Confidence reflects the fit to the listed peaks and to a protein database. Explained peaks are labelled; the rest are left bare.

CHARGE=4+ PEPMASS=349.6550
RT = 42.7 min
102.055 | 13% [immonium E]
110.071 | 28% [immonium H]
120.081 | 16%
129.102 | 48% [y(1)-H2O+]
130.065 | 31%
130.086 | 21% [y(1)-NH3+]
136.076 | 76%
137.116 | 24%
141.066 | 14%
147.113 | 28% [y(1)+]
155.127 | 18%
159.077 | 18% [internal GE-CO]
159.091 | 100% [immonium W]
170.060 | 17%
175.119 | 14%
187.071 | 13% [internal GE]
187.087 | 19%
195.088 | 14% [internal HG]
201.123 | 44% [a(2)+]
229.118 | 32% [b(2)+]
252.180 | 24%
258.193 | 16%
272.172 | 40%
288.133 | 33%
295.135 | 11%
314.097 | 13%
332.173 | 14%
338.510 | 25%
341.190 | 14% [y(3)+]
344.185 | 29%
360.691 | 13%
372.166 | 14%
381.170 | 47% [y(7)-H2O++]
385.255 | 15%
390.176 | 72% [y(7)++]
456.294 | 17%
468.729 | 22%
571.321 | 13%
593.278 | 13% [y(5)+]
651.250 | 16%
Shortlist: {"VEN(+0.98)SWGEDHGHK": "very likely"}
Modified residues: deamidation on N3 | Molecular formula: C59H82N18O22 | Precursor error: +4.1 ppm | Intensity explained: 48% | Bonds covered: 5 of 11 | Source protein: Bleomycin hydrolase (BLMH, Q13867) | Protein's organism: Homo sapiens | Neutral mass: 1394.591 Da | Order not shown by the fragments: V1-E2, N3-W5, G6-E7, D8-H9, G10-H11

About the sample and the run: Species of origin: Homo sapiens. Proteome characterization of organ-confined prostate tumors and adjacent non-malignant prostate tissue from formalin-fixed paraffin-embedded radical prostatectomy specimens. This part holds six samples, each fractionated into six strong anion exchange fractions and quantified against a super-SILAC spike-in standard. Digestion enzyme: trypsin. Acquired with HCD fragmentation.